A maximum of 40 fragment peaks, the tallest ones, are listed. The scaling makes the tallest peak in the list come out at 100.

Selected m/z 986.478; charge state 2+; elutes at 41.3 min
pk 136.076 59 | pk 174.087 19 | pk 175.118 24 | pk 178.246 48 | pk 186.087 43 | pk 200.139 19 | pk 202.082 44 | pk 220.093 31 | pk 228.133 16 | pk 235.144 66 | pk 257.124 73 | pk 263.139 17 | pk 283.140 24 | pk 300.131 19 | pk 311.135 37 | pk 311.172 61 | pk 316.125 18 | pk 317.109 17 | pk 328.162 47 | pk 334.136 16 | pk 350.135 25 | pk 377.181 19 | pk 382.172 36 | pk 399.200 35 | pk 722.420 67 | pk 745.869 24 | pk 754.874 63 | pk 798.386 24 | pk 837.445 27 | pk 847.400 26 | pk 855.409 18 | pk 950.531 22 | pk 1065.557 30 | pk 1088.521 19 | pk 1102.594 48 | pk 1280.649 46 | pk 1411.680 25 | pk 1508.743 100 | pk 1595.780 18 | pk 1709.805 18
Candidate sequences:
1. YVNSPMSQDIDKYIE[Methyl]R | 80%
Observed mass: 1970.941 Da
Peaks accounted for: 175.118: y1, 722.420: y5, 837.445: y6, 950.531: y7, 1065.557: y8, 1280.649: y10, 1411.680: y11, 1508.743: y12, 754.874: y12^2+, 1595.780: y13, 798.386: y13^2+, 1709.805: y14, 855.409: y14^2+, 263.139: b2, 377.181: b3, 745.869: y12-H2O^2+, 235.144: a2, 174.087: NS-CO internal, 202.082: NS internal, 136.076: Imm-Y

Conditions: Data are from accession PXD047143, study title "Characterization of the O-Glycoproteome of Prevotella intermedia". Sample species: Prevotella intermedia ATCC 25611 = DSM 20706. Recorded for this sample: strain: ATCC 25611. enzyme=trypsin. Source instrument: Orbitrap Fusion Lumos.